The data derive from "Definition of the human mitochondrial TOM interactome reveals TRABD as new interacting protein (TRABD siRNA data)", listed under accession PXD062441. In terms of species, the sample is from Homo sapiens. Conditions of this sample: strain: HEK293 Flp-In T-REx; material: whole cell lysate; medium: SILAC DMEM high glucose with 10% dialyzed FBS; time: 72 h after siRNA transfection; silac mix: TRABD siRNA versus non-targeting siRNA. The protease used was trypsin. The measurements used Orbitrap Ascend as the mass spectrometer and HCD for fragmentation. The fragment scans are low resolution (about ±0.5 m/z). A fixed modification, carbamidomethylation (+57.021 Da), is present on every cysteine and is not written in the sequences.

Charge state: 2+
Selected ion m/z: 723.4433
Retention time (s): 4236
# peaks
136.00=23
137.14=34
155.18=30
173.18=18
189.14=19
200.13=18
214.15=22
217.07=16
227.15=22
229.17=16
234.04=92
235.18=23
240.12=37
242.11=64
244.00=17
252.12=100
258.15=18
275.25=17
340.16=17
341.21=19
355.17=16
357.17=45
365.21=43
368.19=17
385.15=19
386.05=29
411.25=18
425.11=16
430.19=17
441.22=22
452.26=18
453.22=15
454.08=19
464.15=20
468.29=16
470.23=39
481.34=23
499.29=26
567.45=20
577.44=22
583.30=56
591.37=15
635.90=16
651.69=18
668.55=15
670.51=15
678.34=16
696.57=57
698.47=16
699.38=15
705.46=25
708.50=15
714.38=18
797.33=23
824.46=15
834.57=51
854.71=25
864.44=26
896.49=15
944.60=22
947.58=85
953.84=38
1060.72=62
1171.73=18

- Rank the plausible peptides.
  GSLQILDQLLLPK[Label:13C(6)15N(2)]
Reliability: 99%
Competing matches: none close

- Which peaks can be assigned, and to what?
  252.12  y2
234.04  y2-H2O
947.58  y8
1060.72  y9
834.57  y7
365.21  y3
240.12  b3-H2O
137.14  y1-H2O
155.18  y1
386.05  b4
499.29  b5
481.34  b5-H2O
1171.73  y10-NH3
714.38  parent-H2O²⁺
651.69  y11²⁺
258.15  b3
368.19  b4-H2O
591.37  y5

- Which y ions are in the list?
  y1, y2, y3, y5, y7, y8, y9 and y11.